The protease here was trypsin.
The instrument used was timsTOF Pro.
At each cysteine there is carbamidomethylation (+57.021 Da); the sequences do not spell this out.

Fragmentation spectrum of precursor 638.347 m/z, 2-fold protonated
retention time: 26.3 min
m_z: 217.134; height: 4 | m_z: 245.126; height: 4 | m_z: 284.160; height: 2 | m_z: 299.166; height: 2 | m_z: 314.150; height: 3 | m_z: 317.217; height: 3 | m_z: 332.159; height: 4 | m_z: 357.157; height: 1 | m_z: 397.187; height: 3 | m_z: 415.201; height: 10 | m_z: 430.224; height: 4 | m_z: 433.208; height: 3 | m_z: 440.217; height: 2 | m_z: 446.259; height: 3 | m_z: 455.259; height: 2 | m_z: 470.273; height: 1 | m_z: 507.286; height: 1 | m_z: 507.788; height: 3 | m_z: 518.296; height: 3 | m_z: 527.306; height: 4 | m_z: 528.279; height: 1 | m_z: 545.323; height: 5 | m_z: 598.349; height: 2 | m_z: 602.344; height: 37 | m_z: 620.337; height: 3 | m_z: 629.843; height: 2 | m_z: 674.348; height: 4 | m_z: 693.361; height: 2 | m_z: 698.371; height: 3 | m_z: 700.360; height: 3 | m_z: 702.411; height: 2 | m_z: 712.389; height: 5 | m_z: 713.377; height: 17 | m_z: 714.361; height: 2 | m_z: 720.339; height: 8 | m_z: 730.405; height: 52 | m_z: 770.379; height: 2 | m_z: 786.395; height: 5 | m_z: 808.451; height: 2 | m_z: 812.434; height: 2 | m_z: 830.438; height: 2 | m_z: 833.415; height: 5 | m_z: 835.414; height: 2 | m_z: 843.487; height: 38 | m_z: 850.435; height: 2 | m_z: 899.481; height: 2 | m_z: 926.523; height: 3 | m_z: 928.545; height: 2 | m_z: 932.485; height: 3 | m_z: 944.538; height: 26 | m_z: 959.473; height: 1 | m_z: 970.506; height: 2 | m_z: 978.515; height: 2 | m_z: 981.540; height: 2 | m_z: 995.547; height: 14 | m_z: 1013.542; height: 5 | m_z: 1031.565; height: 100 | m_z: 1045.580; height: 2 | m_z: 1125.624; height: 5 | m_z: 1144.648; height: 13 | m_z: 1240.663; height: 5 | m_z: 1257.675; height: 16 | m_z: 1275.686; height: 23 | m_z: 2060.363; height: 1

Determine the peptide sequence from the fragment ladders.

The precursor ion at m/z 638.347 carries charge 2+, so its neutral mass is 1274.679 Da.

y series read C-terminus first; origin at water plus a proton (19.018):
y ion 317.217: +298.199 = a gap that this step does not resolve
y ion 446.259: +129.042 = E
y ion 545.323: +99.064 = V
y ion 602.344: +57.021 = G
y ion 730.405: +128.061 = Q
y ion 843.487: +113.082 = L/I
y ion 944.538: +101.051 = T
y ion 1031.565: +87.027 = S
y ion 1144.648: +113.083 = L/I
MH+ exceeds the last y ion by 131.04, corresponding to M

The b series goes from the N-terminus, and its starting value is a proton (1.007):
b2 245.126: +244.119 = a gap that fits F + P, or L/I + M (order open)
b3 332.159: +87.033 = S
b4 433.208: +101.049 = T
b6 674.348: +241.140 = a gap that fits L/I + Q (order open)
b ion 830.438: +156.090 = a gap that fits R, or G + V (order open)
b ion 959.473: +129.035 = E
What is left from the last b ion to MH+ less water: 298.20 = a gap that this step does not resolve

That gives MLSTLQGVE[298.199]; these steps do not settle the rest. Mass does not tell L from I, so L stands for either.

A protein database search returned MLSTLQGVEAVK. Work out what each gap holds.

Gap 298.199 -> AVK (298.200)
Its calculated mass is 1274.690 Da, and the precursor gives 1274.679.

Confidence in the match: very high
Peak labels: 317.22 -> y3, 446.26 -> y4, 545.32 -> y5, 602.34 -> y6, 730.41 -> y7, 843.49 -> y8, 944.54 -> y9, 1031.57 -> y10, 1144.65 -> y11, 245.13 -> b2, 332.16 -> b3, 433.21 -> b4, 674.35 -> b6, 830.44 -> b8, 959.47 -> b9, 527.31 -> y5-H2O, 712.39 -> y7-H2O, 713.38 -> y7-NH3, 926.52 -> y9-H2O, 1013.54 -> y10-H2O, 507.29 -> y10-H2O²⁺, 314.15 -> b3-H2O, 415.20 -> b4-H2O, 528.28 -> b5-H2O, 812.43 -> b8-H2O, 217.13 -> a2, 629.84 -> prec-NH3²⁺, 1275.69 -> prec, 430.22 -> int STLQ